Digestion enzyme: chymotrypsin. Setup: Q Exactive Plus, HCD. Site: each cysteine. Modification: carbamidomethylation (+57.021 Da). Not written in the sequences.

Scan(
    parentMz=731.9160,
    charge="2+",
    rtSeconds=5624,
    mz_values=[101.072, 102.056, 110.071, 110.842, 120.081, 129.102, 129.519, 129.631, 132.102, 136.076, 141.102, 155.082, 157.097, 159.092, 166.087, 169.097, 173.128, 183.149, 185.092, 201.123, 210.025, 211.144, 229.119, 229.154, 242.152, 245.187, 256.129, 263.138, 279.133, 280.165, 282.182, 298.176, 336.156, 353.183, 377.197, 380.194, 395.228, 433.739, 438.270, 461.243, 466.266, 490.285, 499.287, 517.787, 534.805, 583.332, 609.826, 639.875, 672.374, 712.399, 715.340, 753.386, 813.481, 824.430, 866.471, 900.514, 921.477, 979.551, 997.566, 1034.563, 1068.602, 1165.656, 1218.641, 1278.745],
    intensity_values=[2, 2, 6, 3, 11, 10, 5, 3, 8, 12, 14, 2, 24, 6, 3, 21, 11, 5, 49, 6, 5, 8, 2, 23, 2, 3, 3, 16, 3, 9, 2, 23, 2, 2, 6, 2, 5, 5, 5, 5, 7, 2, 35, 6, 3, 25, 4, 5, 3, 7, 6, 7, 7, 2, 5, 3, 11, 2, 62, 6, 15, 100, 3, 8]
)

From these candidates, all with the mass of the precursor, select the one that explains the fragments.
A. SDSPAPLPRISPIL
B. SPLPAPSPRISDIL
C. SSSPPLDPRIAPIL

Answer: B
Match counts for b and y ions: 8 for A, 18 for B and 4 for C.

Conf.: 0.99
Assigned peaks:
y1	132.102
y2	245.187
y7	813.481
y8	900.514
y9	997.566
y9 2+	499.287
y10	1068.602
y10 2+	534.805
y11	1165.656
y11 2+	583.332
y12	1278.745
y12 2+	639.875
b2	185.092
b3	298.176
b4	395.228
b5	466.266
b12	1218.641
b12 2+	609.826
y9-H2O	979.551
y9-H2O 2+	490.285
b3-H2O	280.165
a2	157.097
a5	438.270
internal-PA-CO	141.102
internal-PA	169.097
internal-IS-CO	173.128
internal-PL-CO	183.149
internal-IS	201.123
internal-PL	211.144
internal-DI	229.119
internal-APS	256.129
internal-LPA	282.182
internal-PAPS	353.183